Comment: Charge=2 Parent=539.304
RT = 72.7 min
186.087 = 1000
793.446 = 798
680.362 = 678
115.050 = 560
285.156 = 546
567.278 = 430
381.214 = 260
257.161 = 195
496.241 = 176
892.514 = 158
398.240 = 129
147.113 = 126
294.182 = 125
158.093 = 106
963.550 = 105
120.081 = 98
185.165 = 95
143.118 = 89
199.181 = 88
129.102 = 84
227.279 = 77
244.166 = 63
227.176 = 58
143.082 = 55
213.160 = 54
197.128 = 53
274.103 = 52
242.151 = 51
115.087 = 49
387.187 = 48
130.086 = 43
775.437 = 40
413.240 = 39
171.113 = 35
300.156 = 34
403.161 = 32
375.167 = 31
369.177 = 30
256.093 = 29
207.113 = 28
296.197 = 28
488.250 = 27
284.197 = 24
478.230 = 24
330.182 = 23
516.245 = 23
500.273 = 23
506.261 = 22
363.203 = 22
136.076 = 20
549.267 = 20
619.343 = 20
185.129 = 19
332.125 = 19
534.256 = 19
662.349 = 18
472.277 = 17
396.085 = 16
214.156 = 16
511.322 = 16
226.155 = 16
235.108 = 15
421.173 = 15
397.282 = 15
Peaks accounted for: 147.113 -> y(1) +K, 294.182 -> y(2) +F, 381.214 -> y(3) +S, 496.241 -> y(4) +D, 567.278 -> y(5) +A, 680.362 -> y(6) +L, 793.446 -> y(7) +L, 892.514 -> y(8) +V, 963.550 -> y(9) +A, 115.050 -> b(1) +[+43.0058]-A, 186.087 -> b(2) +A, 285.156 -> b(3) +V, 398.240 -> b(4) +L, 511.322 -> b(5) +L, 129.102 -> y(1)-18, 130.086 -> y(1)-17, 363.203 -> y(3)-18, 478.230 -> y(4)-18, 549.267 -> y(5)-18, 662.349 -> y(6)-18, 775.437 -> y(7)-18, 158.093 -> a(2), 257.161 -> a(3), 143.118 -> internal AV-28, 171.113 -> internal AV, 185.129 -> internal LA, 185.165 -> internal VL-28, 199.181 -> internal LL-28, 207.113 -> internal SF-28, 213.160 -> internal VL, 227.176 -> internal LL, 235.108 -> internal SF, 256.093 -> internal ADS-18, 274.103 -> internal ADS, 284.197 -> internal AVL, 300.156 -> internal LAD, 387.187 -> internal LADS, 397.282 -> internal AVLL, 413.240 -> internal LLAD, 421.173 -> internal ADSF, 120.081 -> immonium F
Possible sequences:
1. [+43.0058]-AAVLLADSFK	probable, 90%
PTMs: carbamylation on the N-terminus; Explained intensity: 90%; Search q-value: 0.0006; Order not shown by the fragments: none

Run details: The peptides come from proteins digested with trypsin. For these spectra the fragmentation method was HCD.